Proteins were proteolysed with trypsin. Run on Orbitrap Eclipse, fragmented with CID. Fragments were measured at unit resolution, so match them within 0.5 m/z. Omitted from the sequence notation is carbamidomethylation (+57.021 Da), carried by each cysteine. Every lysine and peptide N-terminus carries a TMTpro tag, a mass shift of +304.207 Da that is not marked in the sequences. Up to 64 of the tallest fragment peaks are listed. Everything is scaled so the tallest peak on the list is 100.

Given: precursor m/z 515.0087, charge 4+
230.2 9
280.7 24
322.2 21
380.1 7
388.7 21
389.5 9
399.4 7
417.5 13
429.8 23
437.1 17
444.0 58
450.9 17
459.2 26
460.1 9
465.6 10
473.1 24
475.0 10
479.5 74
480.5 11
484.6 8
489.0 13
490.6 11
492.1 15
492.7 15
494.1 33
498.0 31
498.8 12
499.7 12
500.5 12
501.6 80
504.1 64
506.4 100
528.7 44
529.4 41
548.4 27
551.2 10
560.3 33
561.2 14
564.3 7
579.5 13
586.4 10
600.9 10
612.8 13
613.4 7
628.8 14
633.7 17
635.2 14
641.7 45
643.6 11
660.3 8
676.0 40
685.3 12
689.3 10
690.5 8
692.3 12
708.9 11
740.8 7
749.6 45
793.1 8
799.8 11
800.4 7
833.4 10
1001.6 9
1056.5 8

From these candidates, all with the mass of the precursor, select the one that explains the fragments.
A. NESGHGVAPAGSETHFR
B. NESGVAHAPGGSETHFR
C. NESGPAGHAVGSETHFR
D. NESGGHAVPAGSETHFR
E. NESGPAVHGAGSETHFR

D, that is, NESGGHAVPAGSETHFR. Matched b and y fragment ions: 27 for A, 26 for B, 22 for C, 30 for D and 22 for E.

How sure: firm, 99%
Assigned peaks: 501.6 (y9^2), 479.5 (b7^2), 504.1 (y15^3), 641.7 (b11^2), 749.6 (b13^2), 528.7 (b8^2), 676.0 (b12-H2O^2), 560.3 (y4), 548.4 (b2), 459.2 (y3), 280.7 (y4^2), 322.2 (y2), 388.7 (y6^2), 437.1 (y12^3), 635.2 (b3), 561.2 (y4 iso1), 579.5 (b15^3), 612.8 (b10^2), 417.5 (y7^2), 692.3 (b4), 685.3 (b12^2), 799.8 (b14^2), 586.4 (y11^2), 475.0 (y14^3), 689.3 (y5), 833.4 (y7), 551.2 (y10^2), 1001.6 (y9), 460.1 (y3 iso1), 230.2 (y3^2), 1056.5 (b8)